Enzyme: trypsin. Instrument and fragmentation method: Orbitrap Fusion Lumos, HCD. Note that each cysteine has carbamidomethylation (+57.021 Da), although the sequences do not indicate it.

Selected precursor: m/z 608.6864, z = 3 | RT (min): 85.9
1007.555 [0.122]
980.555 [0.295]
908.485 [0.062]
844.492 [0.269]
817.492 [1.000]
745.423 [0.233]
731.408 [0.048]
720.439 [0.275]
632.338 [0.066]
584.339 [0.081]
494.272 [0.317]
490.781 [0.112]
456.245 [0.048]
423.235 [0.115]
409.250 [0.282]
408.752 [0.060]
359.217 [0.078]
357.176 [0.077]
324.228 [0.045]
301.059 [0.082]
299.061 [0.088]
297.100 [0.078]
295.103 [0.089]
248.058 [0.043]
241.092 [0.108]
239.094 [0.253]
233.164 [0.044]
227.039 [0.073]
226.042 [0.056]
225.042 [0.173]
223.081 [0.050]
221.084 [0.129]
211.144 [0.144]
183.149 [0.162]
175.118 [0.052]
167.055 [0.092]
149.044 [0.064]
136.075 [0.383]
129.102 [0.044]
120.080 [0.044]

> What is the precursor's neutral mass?
1823.037 Da, the result of (m/z minus 1.00728) times 3.

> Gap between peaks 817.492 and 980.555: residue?
For a gap of 163.063, the match is tyrosine (Y), with residue mass 163.063.

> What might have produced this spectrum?
LFKDQLVYPLLAFTR
Assignment confidence: near certain, 99%
Alternatives: none close

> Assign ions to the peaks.
120.080 = immonium F | 136.075 = immonium Y | 175.118 = y1 | 183.149 = int PL-CO | 211.144 = int PL | 233.164 = a2 | 324.228 = int PLL | 357.176 = int DQL | 409.250 = y7^2 | 423.235 = y3 | 456.245 = int DQLV | 490.781 = y8^2 | 494.272 = y4 | 632.338 = b5 | 720.439 = y6 | 745.423 = b6 | 817.492 = y7 | 844.492 = b7 | 980.555 = y8 | 1007.555 = b8

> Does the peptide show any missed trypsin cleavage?
Total missed: 1 (after K3).

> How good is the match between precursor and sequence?
Theoretical m/z = 608.6855, thus error = +1.5 ppm.